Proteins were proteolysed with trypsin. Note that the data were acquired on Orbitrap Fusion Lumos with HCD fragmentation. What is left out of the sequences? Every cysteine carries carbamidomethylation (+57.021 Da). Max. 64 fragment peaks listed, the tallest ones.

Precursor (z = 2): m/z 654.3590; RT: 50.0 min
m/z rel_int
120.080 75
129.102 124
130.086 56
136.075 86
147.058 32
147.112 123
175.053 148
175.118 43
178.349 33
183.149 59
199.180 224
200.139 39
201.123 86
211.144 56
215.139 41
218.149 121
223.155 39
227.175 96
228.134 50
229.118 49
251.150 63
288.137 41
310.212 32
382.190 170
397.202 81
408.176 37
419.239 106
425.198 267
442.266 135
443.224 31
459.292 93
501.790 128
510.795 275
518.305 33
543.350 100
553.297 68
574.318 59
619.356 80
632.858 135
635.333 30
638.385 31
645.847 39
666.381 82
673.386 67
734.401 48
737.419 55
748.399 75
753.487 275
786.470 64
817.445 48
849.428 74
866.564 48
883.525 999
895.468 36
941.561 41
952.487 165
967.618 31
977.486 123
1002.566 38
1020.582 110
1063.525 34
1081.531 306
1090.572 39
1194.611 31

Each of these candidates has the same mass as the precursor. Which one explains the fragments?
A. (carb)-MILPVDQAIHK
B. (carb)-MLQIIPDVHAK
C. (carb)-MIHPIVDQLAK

Candidate C. Ion matches (b and y): 5 for A, 7 for B and 18 for C.

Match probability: 90%
Marked peaks:
| m/z | ion |
|---|---|
| 147.112 | y1 |
| 218.149 | y2 |
| 459.292 | y4 |
| 574.318 | y5 |
| 673.386 | y6 |
| 786.470 | y7 |
| 883.525 | y8 |
| 442.266 | y8++ |
| 1020.582 | y9 |
| 510.795 | y9++ |
| 175.053 | b1 |
| 288.137 | b2 |
| 425.198 | b3 |
| 635.333 | b5 |
| 734.401 | b6 |
| 849.428 | b7 |
| 977.486 | b8 |
| 1090.572 | b9 |
| 129.102 | y1-H2O |
| 130.086 | y1-NH3 |
| 200.139 | y2-H2O |
| 201.123 | y2-NH3 |
| 1002.566 | y9-H2O |
| 501.790 | y9-H2O++ |
| 147.058 | a1 |
| 397.202 | a3 |
| 645.847 | p-NH3++ |
| 183.149 | int(PI-CO) |
| 211.144 | int(PI) |
| 223.155 | int(IH-CO) |
| 251.150 | int(IH) |
| 310.212 | int(PIV) |
| 553.297 | int(PIVDQ) |
| 666.381 | int(PIVDQL) |